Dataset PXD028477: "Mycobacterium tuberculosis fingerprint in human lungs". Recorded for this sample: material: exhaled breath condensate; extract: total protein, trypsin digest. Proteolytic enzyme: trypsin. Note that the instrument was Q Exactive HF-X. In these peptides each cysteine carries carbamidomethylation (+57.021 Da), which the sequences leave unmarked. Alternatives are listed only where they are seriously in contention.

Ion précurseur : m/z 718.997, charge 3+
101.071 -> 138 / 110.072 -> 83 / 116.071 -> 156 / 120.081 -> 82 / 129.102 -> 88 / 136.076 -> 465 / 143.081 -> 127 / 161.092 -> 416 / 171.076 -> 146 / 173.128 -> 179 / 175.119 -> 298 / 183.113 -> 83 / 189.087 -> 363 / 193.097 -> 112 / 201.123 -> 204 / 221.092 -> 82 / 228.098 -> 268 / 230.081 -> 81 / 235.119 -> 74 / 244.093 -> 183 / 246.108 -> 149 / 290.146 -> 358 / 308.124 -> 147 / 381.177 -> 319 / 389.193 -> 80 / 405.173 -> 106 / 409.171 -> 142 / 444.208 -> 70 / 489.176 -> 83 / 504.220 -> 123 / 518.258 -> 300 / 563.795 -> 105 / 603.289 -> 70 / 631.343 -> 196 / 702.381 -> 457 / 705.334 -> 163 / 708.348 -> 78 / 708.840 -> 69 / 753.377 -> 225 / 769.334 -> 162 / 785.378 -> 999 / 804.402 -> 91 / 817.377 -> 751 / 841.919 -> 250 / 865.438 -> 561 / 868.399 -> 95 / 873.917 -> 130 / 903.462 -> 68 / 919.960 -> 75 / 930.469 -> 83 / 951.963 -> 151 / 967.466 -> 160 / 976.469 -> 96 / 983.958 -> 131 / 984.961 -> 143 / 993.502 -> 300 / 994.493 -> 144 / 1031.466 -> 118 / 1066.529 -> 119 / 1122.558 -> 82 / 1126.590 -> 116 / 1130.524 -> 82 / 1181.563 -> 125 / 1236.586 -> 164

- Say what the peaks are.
  H immonium at 110.072, Y immonium at 136.076, a2 at 161.092, b2-18 at 171.076, y1 at 175.119, b2 at 189.087, b3-18 at 228.098, b3 at 246.108, internal SGY at 308.124, a4 at 381.177, internal PGPH at 389.193, b4 at 409.171, internal PGPHD at 504.220, internal PGPHDV at 603.289, y6-64 at 705.334, y6 at 769.334, y14-64^2 at 785.378, y7-64 at 804.402, y14^2 at 817.377, y15-64^2 at 841.919, y7 at 868.399, y15^2 at 873.917, y17-64^2 at 951.963, y8-64 at 967.466, y17^2 at 983.958, y8 at 1031.466, y9-64 at 1066.529, y9 at 1130.524, y10-64 at 1181.563

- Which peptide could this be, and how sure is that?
  TSGYLPGPHDVYVSM(+15.99)NM(+15.99)VR - fairly confident, 90%
Looks chimeric with: VTDQQYAILDDR, 2+, precursor 718.85. Ions: b2 at 201.123, y2 at 290.146, y3 at 405.173, b4 at 444.208, y4 at 518.258, y5 at 631.343, y6 at 702.381, y7 at 865.438, y8 at 993.502, y10 at 1236.586